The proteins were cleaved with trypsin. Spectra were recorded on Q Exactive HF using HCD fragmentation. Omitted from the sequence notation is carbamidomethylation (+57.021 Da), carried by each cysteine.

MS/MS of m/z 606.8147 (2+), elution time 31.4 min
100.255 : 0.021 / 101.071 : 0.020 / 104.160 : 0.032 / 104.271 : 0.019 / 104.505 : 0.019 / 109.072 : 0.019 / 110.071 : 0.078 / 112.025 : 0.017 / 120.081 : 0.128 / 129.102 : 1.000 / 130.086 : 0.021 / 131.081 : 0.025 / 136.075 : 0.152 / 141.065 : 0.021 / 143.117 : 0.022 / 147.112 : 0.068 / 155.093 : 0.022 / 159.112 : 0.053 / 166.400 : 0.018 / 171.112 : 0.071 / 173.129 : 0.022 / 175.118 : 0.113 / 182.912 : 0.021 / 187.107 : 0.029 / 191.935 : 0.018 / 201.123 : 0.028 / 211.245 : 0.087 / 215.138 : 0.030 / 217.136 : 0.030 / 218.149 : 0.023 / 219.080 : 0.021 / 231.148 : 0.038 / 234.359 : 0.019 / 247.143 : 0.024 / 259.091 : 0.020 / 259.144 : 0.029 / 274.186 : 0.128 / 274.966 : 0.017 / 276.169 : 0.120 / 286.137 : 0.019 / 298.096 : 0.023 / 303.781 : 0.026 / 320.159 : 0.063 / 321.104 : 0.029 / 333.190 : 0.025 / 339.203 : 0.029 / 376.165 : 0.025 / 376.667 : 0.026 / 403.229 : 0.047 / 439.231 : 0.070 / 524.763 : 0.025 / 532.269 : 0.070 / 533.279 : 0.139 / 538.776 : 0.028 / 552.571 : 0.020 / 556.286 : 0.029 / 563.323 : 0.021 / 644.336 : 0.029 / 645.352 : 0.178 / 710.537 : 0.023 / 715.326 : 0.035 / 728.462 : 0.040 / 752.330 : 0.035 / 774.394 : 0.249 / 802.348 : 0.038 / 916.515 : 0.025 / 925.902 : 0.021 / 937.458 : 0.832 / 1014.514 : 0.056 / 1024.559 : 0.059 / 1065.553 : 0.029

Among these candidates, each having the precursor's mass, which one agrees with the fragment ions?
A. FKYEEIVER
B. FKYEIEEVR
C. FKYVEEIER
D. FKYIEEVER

B - FKYEIEEVR. The b and y ion matches total 9 for A, 11 for B, 7 for C and 9 for D.

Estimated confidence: 0.99
Fragment annotation: 175.12 [y1] | 274.19 [y2] | 403.23 [y3] | 532.27 [y4] | 645.35 [y5] | 774.39 [y6] | 937.46 [y7] | 1065.55 [y8] | 533.28 [y8(2+)] | 276.17 [b2] | 439.23 [b3] | 524.76 [y8-NH3(2+)] | 259.14 [b2-NH3] | 259.09 [internal EE] | 120.08 [Imm-F] | 136.08 [Imm-Y]